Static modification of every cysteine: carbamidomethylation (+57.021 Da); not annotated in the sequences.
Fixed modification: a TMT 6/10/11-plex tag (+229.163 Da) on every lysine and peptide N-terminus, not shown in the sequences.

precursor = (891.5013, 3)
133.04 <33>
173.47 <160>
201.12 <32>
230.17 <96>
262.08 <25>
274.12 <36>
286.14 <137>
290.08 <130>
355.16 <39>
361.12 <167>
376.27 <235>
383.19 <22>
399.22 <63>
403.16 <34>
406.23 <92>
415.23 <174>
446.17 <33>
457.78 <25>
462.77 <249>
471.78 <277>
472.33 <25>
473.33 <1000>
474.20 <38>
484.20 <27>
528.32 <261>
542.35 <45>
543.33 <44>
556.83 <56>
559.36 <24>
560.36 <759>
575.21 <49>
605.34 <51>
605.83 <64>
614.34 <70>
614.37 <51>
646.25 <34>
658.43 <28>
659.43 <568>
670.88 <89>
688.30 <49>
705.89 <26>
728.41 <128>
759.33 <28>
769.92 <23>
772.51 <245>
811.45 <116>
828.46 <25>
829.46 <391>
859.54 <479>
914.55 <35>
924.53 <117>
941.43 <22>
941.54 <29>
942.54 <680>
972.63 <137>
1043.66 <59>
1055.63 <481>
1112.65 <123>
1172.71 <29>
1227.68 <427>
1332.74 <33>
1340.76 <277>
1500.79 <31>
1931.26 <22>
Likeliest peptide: IEAANTILGDLCEAISLVSPK, confident, 99%
Molecular formula: C112[13C]8H204N26[15N]2O37S | Organism: Chaetomium thermophilum | Neutral mass: 2671.482 Da
What each peak is: imm C(cam) = 133.04, internal IS = 201.12, tag ion = 230.17, internal CE-CO = 262.08, internal LC = 274.12, internal LGD = 286.14, internal CE = 290.08, internal CEA = 361.12, y1 = 376.27, internal ILGD = 399.22, internal LCE = 403.16, internal GDLC = 446.17, y2 = 473.33, internal LCEA = 474.20, y3-H2O = 542.35, b3 = 543.33, y3 = 560.36, b4 = 614.37, y4 = 659.43, b5 = 728.41, y5 = 772.51, b6-H2O = 811.45, b6 = 829.46, y6 = 859.54, a7 = 914.55, b7-H2O = 924.53, b7 = 942.54, y7 = 972.63, y8 = 1043.66, b8 = 1055.63, b9 = 1112.65, y9 = 1172.71, b10 = 1227.68, y10 = 1332.74, b11 = 1340.76, b12 = 1500.79

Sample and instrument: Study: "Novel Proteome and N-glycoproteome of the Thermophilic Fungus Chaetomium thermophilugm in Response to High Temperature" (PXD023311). Origin (species): Thermochaetoides thermophila. The sample: strain: CGMCC 3.17990; material: mycelium; medium: CCM medium; time: 3 days growth; temperature: 30, 50 and 55 °C mixed in one TMT set; fraction: 18. Enzyme: trypsin. Peptides were fragmented with HCD and the spectra were recorded on Q Exactive Plus.